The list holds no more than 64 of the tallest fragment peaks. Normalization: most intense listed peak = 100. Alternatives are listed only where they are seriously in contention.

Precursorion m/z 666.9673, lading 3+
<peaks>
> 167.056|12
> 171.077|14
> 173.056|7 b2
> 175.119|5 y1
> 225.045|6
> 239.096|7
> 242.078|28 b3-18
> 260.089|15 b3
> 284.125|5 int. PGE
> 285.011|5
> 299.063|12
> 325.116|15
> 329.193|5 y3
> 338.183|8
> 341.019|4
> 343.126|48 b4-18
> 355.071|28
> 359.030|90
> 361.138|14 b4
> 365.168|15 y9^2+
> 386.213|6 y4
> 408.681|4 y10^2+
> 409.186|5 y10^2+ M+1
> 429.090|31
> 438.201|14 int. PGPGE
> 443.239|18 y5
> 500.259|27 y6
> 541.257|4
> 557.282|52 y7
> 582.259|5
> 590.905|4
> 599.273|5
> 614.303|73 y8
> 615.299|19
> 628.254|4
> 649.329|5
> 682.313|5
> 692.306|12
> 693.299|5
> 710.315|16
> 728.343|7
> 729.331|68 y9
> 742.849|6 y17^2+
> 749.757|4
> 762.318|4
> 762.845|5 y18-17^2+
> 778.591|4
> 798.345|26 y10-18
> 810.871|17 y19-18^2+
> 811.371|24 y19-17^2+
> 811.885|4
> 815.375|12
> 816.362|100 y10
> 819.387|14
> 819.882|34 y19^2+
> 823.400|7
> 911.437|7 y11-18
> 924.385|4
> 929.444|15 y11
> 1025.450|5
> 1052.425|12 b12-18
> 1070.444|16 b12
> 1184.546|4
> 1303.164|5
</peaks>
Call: DGSTPGPGEGSQLSN(deam)GGGGGPGR (0.99)
Error: +6.3 ppm | Backbone bonds with an ion: 14 of 22 | Species: Homo sapiens | Stretches of unproven order: D1-G2, P5-G6, P7-Q12, P21-G22

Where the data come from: Material from Homo sapiens was analysed. Peptides were generated by digestion with trypsin. Peptide fragmentation: HCD.